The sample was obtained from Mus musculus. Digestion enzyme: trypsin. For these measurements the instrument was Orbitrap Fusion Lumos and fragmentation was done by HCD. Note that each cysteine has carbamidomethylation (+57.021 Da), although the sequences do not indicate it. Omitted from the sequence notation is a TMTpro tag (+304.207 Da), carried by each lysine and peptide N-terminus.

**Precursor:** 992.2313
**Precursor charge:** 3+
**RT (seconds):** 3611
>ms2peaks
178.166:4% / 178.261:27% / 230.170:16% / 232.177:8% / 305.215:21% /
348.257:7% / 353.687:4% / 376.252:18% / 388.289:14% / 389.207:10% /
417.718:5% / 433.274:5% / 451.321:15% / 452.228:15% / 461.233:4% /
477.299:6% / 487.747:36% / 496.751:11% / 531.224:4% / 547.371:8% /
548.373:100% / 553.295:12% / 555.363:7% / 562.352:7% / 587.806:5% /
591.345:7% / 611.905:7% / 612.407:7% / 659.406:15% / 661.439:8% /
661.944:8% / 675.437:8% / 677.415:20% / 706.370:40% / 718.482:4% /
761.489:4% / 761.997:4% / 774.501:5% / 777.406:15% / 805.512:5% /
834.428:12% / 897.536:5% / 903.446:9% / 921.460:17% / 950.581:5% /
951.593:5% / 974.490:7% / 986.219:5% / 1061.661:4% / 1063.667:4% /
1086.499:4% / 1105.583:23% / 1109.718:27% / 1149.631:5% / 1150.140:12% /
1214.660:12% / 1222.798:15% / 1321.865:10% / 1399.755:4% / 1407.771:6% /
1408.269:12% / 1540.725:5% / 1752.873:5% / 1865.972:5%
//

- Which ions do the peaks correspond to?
  y1+	451.32
y2+	548.37
y3+	677.42
y4+	1109.72
y4++	555.36
y5+	1222.80
y5++	611.91
y6+	1321.87
y6++	661.44
b1+	376.25
b2+	477.30
b3+	591.35
b4+	706.37
b5+	777.41
b6+	834.43
b7+	921.46
b9+	1105.58
b13+	1540.73
b15+	1752.87
b16+	1865.97
b17++	1149.63
y3-H2O+	659.41
b7-H2O+	903.45
b8-H2O+	974.49
a1+	348.26
parent-H2O+++	986.22
int(KE)	562.35
int(IKE)	675.44
int(VIKE)	774.50
intact tag	305.22
y5++ M+1	612.41
y6++ M+1	661.94
b17++ M+1	1150.14

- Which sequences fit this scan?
  ATNDAGSALCTSSIVIKEPK
Conf.: firm, 99%
Competing matches: none

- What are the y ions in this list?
  y1, y2, y3, y4, y5 and y6.